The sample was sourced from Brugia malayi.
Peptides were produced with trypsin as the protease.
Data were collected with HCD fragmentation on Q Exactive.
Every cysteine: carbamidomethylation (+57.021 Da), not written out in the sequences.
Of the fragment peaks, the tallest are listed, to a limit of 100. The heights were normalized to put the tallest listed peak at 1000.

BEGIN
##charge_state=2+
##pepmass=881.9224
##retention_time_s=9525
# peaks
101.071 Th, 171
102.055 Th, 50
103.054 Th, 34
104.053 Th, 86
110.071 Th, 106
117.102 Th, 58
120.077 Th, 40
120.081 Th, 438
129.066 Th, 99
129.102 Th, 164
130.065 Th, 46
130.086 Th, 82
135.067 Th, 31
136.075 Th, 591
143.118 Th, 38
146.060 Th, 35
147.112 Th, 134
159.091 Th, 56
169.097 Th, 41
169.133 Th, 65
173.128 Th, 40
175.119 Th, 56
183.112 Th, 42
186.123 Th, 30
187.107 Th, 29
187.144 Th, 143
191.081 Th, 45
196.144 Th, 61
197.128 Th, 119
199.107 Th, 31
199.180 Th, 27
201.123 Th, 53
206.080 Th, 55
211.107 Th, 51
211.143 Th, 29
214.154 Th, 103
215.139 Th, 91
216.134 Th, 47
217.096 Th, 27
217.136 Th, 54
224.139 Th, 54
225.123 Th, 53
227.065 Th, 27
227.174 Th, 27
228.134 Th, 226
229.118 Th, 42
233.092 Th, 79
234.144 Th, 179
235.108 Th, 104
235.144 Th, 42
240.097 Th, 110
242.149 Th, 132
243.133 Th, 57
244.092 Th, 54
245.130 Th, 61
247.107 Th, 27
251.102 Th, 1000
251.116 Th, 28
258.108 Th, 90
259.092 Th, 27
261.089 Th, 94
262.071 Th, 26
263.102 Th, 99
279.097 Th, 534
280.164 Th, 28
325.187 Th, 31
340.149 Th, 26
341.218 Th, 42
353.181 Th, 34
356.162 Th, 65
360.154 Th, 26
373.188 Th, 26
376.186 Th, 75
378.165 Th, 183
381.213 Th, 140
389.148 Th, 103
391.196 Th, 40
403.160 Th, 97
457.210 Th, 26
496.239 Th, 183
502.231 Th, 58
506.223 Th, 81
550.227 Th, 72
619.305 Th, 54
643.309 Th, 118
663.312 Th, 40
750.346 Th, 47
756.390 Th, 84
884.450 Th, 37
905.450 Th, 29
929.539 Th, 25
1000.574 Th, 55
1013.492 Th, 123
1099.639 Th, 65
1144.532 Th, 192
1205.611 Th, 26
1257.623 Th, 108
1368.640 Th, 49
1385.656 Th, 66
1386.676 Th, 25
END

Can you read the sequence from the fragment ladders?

Converting the precursor at m/z 881.9224 (2+) to neutral mass gives 1761.830 Da.

Starting from water plus a proton (19.018), the y series reads from the C-terminus:
y1 147.112: +128.094 = K
y2 234.144: +87.032 = S
y3 381.213: +147.069 = F
y4 496.239: +115.026 = D
y5 643.309: +147.070 = F
y6 756.390: +113.081 = L/I
y7 884.450: +128.060 = Q
y8 1013.492: +129.042 = E
y9 1144.532: +131.040 = M
y10 1257.623: +113.091 = L/I
Subtract the last y ion from the whole peptide (MH+): 505.21 = a stretch that the mass alone does not identify

Reading the b ions from the N-terminus, with a proton (1.007) as the start:
b2 279.097: +278.090 = tentatively D + Y, or F + M, or M + M(+15.99), order unknown
b3 378.165: +99.068 = V
b4 506.223: +128.058 = Q
b5 619.305: +113.082 = L/I
b6 750.346: +131.041 = M

So far the sequence reads [gap 278.090]VQLMEQLFDFSK, with masses in place of the unread parts. Mass does not tell L from I, so L stands for either.

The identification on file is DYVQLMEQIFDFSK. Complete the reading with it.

278.090: DY, 278.090 by calculation
Calculated mass 1761.828 Da; observed 1761.830 Da.

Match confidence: confident
Interpreted peaks: imm Q 101.071, imm E 102.055, imm M 104.053, imm F 120.081, y1-18 129.102, y1-17 130.086, imm Y 136.075, y1 147.112, internal QL-28 214.154, y2-18 216.134, internal FS-18 217.096, internal LM-28 217.136, internal VQ 228.134, y2 234.144, internal FS 235.108, internal EQ-18 240.097, internal QL 242.149, internal LM 245.130, a2 251.102, internal EQ 258.108, b2-18 261.089, internal FD 263.102, b2 279.097, internal VQL 341.218, b3-18 360.154, internal QLM 373.188, internal IFD 376.186, b3 378.165, y3 381.213, internal MEQ 389.148, internal YVQ 391.196, y4 496.239, internal QLME 502.231, b4 506.223, b5 619.305, y5 643.309, b6 750.346, y6 756.390, y7 884.450, y8 1013.492, y9 1144.532, y10 1257.623, y11-17 1368.640